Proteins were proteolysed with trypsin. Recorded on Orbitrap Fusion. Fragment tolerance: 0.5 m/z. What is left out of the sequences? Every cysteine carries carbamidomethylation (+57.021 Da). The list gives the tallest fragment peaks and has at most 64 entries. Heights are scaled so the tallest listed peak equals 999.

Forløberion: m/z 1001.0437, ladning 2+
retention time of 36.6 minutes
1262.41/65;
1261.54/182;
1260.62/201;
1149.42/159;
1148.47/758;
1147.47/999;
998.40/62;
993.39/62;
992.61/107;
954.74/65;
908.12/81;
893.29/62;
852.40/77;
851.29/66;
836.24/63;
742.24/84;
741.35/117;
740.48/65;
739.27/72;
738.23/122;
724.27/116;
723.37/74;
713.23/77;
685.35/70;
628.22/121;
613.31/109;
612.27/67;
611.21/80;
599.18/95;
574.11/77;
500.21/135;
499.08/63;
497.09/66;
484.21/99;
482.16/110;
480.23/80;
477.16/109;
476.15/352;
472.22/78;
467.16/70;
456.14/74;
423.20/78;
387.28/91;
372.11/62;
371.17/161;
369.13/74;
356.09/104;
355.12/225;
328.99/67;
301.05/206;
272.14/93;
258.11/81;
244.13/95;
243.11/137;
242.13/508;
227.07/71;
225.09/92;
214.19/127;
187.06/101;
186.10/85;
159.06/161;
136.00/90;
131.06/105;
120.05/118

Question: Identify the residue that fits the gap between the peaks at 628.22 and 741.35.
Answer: The peaks are 113.13 apart, matching leucine or isoleucine (L/I) with residue mass 113.08.

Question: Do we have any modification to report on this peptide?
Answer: None.

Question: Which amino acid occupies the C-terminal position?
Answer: R, that is, arginine.

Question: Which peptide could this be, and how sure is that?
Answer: LQLESGILPAQIFDGFPR
Assignment confidence: high, 99%
Other possibilities: none

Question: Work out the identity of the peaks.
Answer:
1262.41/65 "unknown";
1261.54/182 "y(11) iso1";
1260.62/201 "y(11)";
1149.42/159 "unknown";
1148.47/758 "y(10) iso1";
1147.47/999 "y(10)";
998.40/62 "unknown";
993.39/62 "unknown";
992.61/107 "unknown";
954.74/65 "unknown";
908.12/81 "unknown";
893.29/62 "unknown";
852.40/77 "unknown";
851.29/66 "y(7)";
836.24/63 "b(8)-H2O";
742.24/84 "unknown";
741.35/117 "b(7)";
740.48/65 "unknown";
739.27/72 "y(6) iso1";
738.23/122 "y(6)";
724.27/116 "b(7)-NH3";
723.37/74 "b(7)-H2O";
713.23/77 "a(7)";
685.35/70 "unknown";
628.22/121 "b(6)";
613.31/109 "unknown";
612.27/67 "unknown";
611.21/80 "b(6)-NH3";
599.18/95 "unknown";
574.11/77 "unknown";
500.21/135 "unknown";
499.08/63 "unknown";
497.09/66 "unknown";
484.21/99 "b(4)";
482.16/110 "unknown";
480.23/80 "unknown";
477.16/109 "y(4) iso1";
476.15/352 "y(4)";
472.22/78 "unknown";
467.16/70 "b(4)-NH3";
456.14/74 "a(4)";
423.20/78 "unknown";
387.28/91 "unknown";
372.11/62 "unknown";
371.17/161 "unknown";
369.13/74 "unknown";
356.09/104 "unknown";
355.12/225 "b(3)";
328.99/67 "unknown";
301.05/206 "unknown";
272.14/93 "y(2)";
258.11/81 "unknown";
244.13/95 "unknown";
243.11/137 "unknown";
242.13/508 "b(2)";
227.07/71 "unknown";
225.09/92 "b(2)-NH3";
214.19/127 "a(2)";
187.06/101 "unknown";
186.10/85 "unknown";
159.06/161 "unknown";
136.00/90 "unknown";
131.06/105 "unknown";
120.05/118 "Imm-F"

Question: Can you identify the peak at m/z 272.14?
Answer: The peak at m/z 272.14 comes from y(2), that is, the last 2 residues (PR), charge 1+.

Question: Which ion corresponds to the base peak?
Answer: That peak, m/z 1147.47, is y(10): the last 10 residues (PAQIFDGFPR), charge 1+.